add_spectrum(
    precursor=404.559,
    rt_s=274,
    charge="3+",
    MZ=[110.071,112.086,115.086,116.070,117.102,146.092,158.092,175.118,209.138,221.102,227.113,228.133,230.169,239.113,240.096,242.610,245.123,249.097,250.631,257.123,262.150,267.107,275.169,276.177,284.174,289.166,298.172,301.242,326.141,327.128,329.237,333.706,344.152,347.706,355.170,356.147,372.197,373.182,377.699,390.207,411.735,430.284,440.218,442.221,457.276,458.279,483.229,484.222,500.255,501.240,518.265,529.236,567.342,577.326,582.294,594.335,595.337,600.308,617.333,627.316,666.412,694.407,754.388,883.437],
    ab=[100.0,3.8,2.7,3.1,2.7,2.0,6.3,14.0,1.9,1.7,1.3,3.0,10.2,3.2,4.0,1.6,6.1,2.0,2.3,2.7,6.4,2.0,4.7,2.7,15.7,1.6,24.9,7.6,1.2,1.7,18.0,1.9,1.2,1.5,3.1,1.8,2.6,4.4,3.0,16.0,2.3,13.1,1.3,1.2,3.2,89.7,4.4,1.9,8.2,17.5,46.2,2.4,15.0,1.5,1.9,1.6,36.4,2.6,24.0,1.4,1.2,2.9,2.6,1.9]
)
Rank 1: (tmt)-VEHVQQSR - 0.99
Modified residues: a TMT 6/10/11-plex tag on the N-terminus; Chemical formula: C48[13C]4H87N16[15N]O16; Calculated mass: 1210.6621 Da; Observed mass: 1210.655 Da; Order taken from the database: none
Peak annotations:
immonium H 110.07
immonium R-NH3 112.09
y1-NH3 158.09
y1 175.12
internal VQ 228.13
whole tag 230.17
internal EH-CO 239.11
y2-NH3 245.12
internal EH-H2O 249.10
y4-H2O++ 250.63
internal QQ 257.12
y2 262.15
internal EH 267.11
b3-H2O++ 289.17
b3++ 298.17
a1 301.24
internal QQS-H2O 326.14
b1 329.24
internal QQS 344.15
b4++ 347.71
y3-H2O 372.20
y3-NH3 373.18
y6++ 377.70
y3 390.21
b5++ 411.74
a2 430.28
y7++ 442.22
b2 458.28
y4-H2O 500.26
y4-NH3 501.24
y4 518.27
a3 567.34
b3-H2O 577.33
b3 595.34
y5-NH3 600.31
y5 617.33
a4 666.41
b4 694.41
y6 754.39
y7 883.44

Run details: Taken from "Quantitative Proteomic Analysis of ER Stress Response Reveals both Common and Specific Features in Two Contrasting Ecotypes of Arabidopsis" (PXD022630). The sample analysed here came from Arabidopsis thaliana. Experimental condition: material: whole seedlings. Digestion protease: trypsin. Instrument: Q Exactive (fragmentation by HCD).